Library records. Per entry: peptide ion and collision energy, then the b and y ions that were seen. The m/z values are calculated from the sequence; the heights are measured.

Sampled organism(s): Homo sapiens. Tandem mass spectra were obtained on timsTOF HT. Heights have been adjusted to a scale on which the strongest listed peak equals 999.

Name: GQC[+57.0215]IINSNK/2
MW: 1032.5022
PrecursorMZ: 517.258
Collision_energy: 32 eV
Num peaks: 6
346.118 522 b3
348.188 353 y3
462.231 340 y4
575.315 313 y5
688.399 966 y6
848.429 999 y7

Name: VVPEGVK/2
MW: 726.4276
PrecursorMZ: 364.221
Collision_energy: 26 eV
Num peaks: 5
303.203 691 y3
432.245 514 y4
482.261 331 b5
529.298 999 y5
628.366 168 y6

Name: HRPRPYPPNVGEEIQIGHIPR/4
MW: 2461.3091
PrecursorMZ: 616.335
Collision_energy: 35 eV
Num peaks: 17
272.172 917 y2
290.172 449 y5++
294.167 440 b2
346.714 917 y6++
385.256 632 y3
467.285 999 y8++
558.297 990 b9++
579.336 578 y5
607.831 825 b10++
636.341 898 b11++
692.420 348 y6
700.863 522 b12++
765.384 770 b13++
820.479 302 y7
821.926 614 b14++
885.955 596 b15++
933.563 568 y8

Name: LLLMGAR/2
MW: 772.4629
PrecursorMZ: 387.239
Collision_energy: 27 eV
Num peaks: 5
227.175 676 b2
303.178 696 y3
434.218 818 y4
547.302 999 y5
660.386 484 y6

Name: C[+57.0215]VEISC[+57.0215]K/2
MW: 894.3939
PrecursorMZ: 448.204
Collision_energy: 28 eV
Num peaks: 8
260.106 323 b2
307.143 338 y2
389.149 121 b3
394.175 779 y3
507.260 375 y4
636.302 999 y5
735.371 125 y6
749.296 180 b6

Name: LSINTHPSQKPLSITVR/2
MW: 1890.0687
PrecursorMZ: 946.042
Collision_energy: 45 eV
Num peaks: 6
375.235 571 y3
529.298 985 b5
666.357 871 b6
785.488 985 y7
978.500 628 b9
1225.726 999 y11

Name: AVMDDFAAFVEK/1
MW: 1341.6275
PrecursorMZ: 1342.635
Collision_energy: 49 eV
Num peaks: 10
532.207 411 b5
593.329 511 y5
664.366 733 y6
679.276 511 b6
750.313 999 b7
811.435 621 y7
821.350 688 b8
968.418 710 b9
1041.489 433 y9
1067.487 344 b10

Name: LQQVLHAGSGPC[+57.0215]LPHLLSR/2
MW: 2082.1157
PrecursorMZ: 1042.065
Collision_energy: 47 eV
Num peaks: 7
370.208 599 b3
375.235 749 y3
582.361 587 b5
719.420 999 b6
790.457 362 b7
1149.620 549 y10
1501.769 337 y14